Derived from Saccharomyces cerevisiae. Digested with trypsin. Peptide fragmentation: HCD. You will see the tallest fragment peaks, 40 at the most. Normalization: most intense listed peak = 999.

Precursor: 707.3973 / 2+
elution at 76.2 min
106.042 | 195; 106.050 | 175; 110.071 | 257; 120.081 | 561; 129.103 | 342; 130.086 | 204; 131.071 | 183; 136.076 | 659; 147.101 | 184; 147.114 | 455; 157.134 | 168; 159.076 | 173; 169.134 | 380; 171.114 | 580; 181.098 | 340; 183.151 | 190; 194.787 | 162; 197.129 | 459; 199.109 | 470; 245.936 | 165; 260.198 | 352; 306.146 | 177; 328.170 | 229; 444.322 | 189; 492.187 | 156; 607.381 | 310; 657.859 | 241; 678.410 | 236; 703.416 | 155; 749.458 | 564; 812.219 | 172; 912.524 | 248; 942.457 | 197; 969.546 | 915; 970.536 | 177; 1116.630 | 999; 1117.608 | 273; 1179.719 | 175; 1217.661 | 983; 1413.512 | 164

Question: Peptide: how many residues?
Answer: A total of 13 residues.

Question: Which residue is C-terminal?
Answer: Lysine, K.

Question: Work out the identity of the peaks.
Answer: 147.114 (y(1) +K) | 260.198 (y(2) +L) | 444.322 (y(4) +AL) | 607.381 (y(5) +Y) | 749.458 (y(7) +AA) | 912.524 (y(8) +Y) | 969.546 (y(9) +G) | 1217.661 (y(11) +TF) | 657.859 (y(12)^2+ +P) | 197.129 (b(2) +VP) | 129.103 (y(1)-18) | 130.086 (y(1)-17) | 169.134 (a(2)) | 171.114 (int(PT-28)) | 181.098 (int(PT-18)) | 199.109 (int(PT)) | 306.146 (int(TFG)) | 120.081 (imm. F) | 136.076 (imm. Y)

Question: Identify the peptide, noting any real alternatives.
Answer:
1. VPTFGYAAYALLK, very strong

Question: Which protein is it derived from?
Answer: Mitochondrial intermediate peptidase (OCT1, P35999), residues 277 to 289.